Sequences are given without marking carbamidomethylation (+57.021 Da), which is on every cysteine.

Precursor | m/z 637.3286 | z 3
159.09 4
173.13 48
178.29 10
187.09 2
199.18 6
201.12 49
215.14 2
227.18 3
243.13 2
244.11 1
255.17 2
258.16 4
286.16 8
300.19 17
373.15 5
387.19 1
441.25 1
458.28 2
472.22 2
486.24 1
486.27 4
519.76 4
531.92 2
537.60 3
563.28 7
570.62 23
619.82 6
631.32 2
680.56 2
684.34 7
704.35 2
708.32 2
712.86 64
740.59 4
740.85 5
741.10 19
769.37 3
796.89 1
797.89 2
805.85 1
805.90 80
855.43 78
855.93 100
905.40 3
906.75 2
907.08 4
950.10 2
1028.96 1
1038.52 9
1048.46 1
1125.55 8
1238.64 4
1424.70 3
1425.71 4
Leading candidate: TVVWGEISPFRPFCSK (fairly high, 90%)
Formula: C89H132N22O23S
Theoretical neutral mass: 1908.9556 Da
Explained intensity: 87%
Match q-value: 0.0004
Protein's organism: Escherichia coli
Order not fixed by the main ion series: T1-V2, P9-K16
Identified fragments: 1038.52 y8; 519.76 y8 2+; 1125.55 y9; 563.28 y9 2+; 1238.64 y10; 619.82 y10 2+; 684.34 y11 2+; 1424.70 y12; 712.86 y12 2+; 805.90 y13 2+; 537.60 y13 3+; 855.43 y14 2+; 570.62 y14 3+; 201.12 b2; 300.19 b3; 486.27 b4; 796.89 y13-H2O 2+; 173.13 a2; 458.28 a4; 631.32 parent-H2O 3+; 215.14 internal EI-CO; 243.13 internal EI; 244.11 internal WG; 258.16 internal VW-CO; 286.16 internal VW; 373.15 internal WGE; 387.19 internal GEIS; 472.22 internal VWGE; 486.24 internal WGEI; 159.09 imm W; 855.93 y14 2+ isotope; 1425.71 y12 isotope

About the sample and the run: The sample derives from Escherichia coli. The peptides result from digestion with trypsin. These are HCD spectra acquired on Orbitrap Fusion Lumos.